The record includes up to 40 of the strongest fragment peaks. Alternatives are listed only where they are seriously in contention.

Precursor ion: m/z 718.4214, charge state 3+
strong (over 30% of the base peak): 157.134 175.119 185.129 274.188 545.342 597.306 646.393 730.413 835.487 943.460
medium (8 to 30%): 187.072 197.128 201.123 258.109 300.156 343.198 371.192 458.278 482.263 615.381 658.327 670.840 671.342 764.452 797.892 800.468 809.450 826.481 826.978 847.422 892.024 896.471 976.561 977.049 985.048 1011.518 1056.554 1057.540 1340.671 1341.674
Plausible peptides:
1. LAGELAAVTALLDREVSLRR [strong]
Theoretical neutral mass: 2152.2328 Da
Precursor error: +4.4 ppm
Share of listed intensity explained: 37%
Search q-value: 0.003
From protein: ATP synthase subunit delta (atpH, A0ABY6IBP6)
Residues: 30-49
Measured neutral mass: 2152.242 Da
Ion assignments: 175.119 y1+, 458.278 y7++, 764.452 y13++, 835.487 y15++, 892.024 y16++, 985.048 y18++, 185.129 b2+, 371.192 b4+, 826.978 y15-NH3++, 976.561 y18-NH3++, 157.134 a2+, 343.198 a4+, 258.109 int AGE, 300.156 int GEL
Likely interfering peptide: RAFPGEIGDLHFPSSVFDSYTGSLLR/4 at m/z 717.87, with 545.342 y5+, 658.327 b6+, 809.450 y7+, 943.460 b9+, 1056.554 b10+, 1340.671 b12+

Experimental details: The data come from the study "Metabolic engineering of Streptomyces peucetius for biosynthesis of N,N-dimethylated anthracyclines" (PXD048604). The sample under study is from Streptomyces peucetius subsp. caesius. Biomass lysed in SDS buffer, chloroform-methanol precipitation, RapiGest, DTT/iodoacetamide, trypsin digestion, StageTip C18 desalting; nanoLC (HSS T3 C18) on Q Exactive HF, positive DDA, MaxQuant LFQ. Enzyme: trypsin. For these measurements the instrument was Q Exactive HF and fragmentation was done by HCD.